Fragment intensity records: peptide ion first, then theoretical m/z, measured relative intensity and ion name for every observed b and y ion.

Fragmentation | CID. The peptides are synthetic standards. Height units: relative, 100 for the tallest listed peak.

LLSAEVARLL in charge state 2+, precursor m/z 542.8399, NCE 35
[477.293,100][b9^2+] [420.751,37][b8^2+] [840.494,28][b8] [514.287,21][b5] [953.578,18][b9]
[486.298,14][y9^2+] [858.504,14][y8] [227.175,12][b2] [245.186,12][y2] [684.393,10][b7]
[571.393,9][y5] [472.324,8][y4] [401.287,7][y3] [700.435,7][y6] [429.756,6][y8^2+]
[314.207,4][b3] [613.356,4][b6] [385.245,3][b4] [771.472,3][y7] [971.588,2][y9]

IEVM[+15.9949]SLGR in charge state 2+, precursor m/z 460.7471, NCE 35
[678.360,100][y6] [243.134,50][b2] [432.257,42][y4] [339.684,39][y6^2+] [579.292,33][y5]
[807.403,12][y7] [232.140,11][y2] [345.224,11][y3] [342.202,9][b3] [489.238,8][b4]
[689.354,5][b6] [404.205,4][y7^2+] [216.632,3][y4^2+] [175.119,2][y1] [576.270,2][b5]
[746.375,1][b7]

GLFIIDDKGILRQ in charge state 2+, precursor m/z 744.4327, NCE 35
[714.462,100][y6] [944.516,100][y8] [829.489,99][y7] [586.367,93][y5] [1057.600,91][y9]
[671.398,86][b12^2+] [659.376,73][b6] [318.181,51][b3] [431.265,40][b4] [529.346,34][y4]
[715.922,32][y12^2+] [585.846,27][y10^2+] [416.262,20][y3] [1170.684,20][y10] [774.403,19][b7]
[544.349,17][b5] [1072.604,13][b10] [303.178,9][y2] [1185.688,9][b11] [959.520,8][b9]
[902.498,7][b8] [415.248,4][y7^2+] [1317.753,4][y11] [1341.789,3][b12] [472.762,2][y8^2+]

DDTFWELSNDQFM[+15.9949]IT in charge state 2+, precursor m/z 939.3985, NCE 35
[907.383,100][b7] [971.414,93][y8] [1084.498,59][y9] [794.299,44][b6] [1213.541,37][y10]
[665.257,24][b5] [994.415,20][b8] [884.382,19][y7] [1399.620,16][y11] [1645.647,16][b13]
[1351.544,8][b11] [1498.612,8][b12] [770.339,7][y6] [527.253,6][y4] [1108.458,6][b9]
[479.177,5][b4] [1223.485,5][b10] [380.185,3][y3] [332.109,2][b3] [655.312,2][y5]
[1546.688,2][y12]

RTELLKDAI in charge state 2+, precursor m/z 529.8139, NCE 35
[428.748,100][b7^2+] [613.367,90][b5] [464.267,86][b8^2+] [741.462,64][b6] [446.261,21][y4]
[500.283,21][b4] [856.489,19][b7] [387.199,13][b3] [927.526,7][b8] [203.139,5][y2]
[318.166,5][y3] [559.345,5][y5] [672.429,5][y6] [371.235,4][b6^2+] [451.763,3][y8^2+]
[902.519,3][y8] [258.156,2][b2] [801.472,2][y7]

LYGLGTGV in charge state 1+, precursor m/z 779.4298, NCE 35
[503.282,100][y6] [605.329,40][b6] [334.176,39][b3] [504.282,34][b5] [447.260,29][b4]
[446.261,26][y5] [662.351,24][b7] [666.346,13][y7] [333.177,11][y4] [277.155,8][b2]
[276.155,5][y3]

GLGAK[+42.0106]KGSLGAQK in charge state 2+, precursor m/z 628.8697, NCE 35
[660.367,100][y7] [543.817,59][y11^2+] [788.462,58][y8] [982.568,38][b11] [1110.627,33][b12]
[469.277,31][b5] [515.306,28][y10^2+] [854.509,24][b9] [299.171,22][b4] [403.230,22][y4]
[597.372,17][b6] [958.568,16][y9] [516.314,14][y5] [479.788,13][y9^2+] [603.346,12][y6]
[228.134,11][b3] [911.531,11][b10] [1086.627,10][y11] [600.359,9][y12^2+] [741.425,9][b8]
[555.817,8][b12^2+] [654.393,8][b7] [1029.605,8][y10] [275.171,6][y2] [346.208,6][y3]
[491.788,5][b11^2+] [456.269,4][b10^2+] [371.216,2][b8^2+]

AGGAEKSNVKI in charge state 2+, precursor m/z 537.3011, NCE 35
[814.405,100][b9] [471.754,37][b10^2+] [444.761,27][y8^2+] [280.674,24][y5^2+] [514.262,24][b6]
[473.308,21][y4] [560.340,21][y5] [688.435,21][y6] [501.783,20][y10^2+] [260.197,12][y2]
[386.167,11][b5] [715.337,10][b8] [817.478,9][y7] [344.721,7][y6^2+] [407.706,7][b9^2+]
[358.172,6][b8^2+] [359.265,6][y3] [601.294,6][b7] [257.124,4][b4] [888.515,4][y8]
[186.087,3][b3] [257.635,3][b6^2+] [301.151,3][b7^2+] [942.500,3][b10] [945.536,3][y9]
[409.243,2][y7^2+]

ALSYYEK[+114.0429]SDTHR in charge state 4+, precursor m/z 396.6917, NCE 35
[467.213,100][y10^3+] [575.268,19][y8^2+] [185.128,7][b2] [207.116,7][y3^2+] [504.907,6][y11^3+]
[485.237,4][b7^2+] [429.215,3][y6^2+] [383.848,2][y8^3+] [438.202,2][y9^3+] [586.267,2][b9^2+]
[308.146,1][y5^2+] [705.320,1][b11^2+]